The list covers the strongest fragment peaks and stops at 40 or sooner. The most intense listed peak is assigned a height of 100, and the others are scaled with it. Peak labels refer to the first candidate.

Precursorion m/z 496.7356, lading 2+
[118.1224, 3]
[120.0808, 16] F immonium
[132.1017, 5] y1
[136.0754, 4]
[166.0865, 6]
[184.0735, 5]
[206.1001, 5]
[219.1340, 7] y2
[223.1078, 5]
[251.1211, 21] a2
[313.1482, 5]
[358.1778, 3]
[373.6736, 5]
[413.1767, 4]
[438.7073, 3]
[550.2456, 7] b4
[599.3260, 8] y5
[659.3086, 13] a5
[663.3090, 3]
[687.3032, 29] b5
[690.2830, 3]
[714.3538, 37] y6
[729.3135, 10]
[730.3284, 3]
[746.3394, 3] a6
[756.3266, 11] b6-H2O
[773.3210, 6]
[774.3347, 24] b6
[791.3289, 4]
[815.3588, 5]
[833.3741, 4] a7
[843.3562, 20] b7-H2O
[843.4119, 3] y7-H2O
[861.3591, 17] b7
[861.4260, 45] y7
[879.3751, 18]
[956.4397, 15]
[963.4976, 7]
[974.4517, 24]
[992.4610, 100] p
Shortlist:
* MFDRHSSL (confident, 99%)
Calculated monoisotopic mass: 991.4546 Da; Precursor error: +2.1 ppm; Intensity explained: 72%; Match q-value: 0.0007; From protein: Clathrin heavy chain 1 (CLTC, Q00610); Organism: Homo sapiens; Observed mass: 991.457 Da; Stretches of unproven order: none

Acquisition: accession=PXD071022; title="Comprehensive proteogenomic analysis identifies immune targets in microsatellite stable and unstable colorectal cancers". The sample under study is from Homo sapiens. Experimental condition: material: primary tumor tissue (rectum); clinical group: rectum adenocarcinoma; extract: HLA class I peptides (W6/32 immunoprecipitation). Enzyme field: none; sample not digested. Acquisition instrument: Orbitrap Ascend.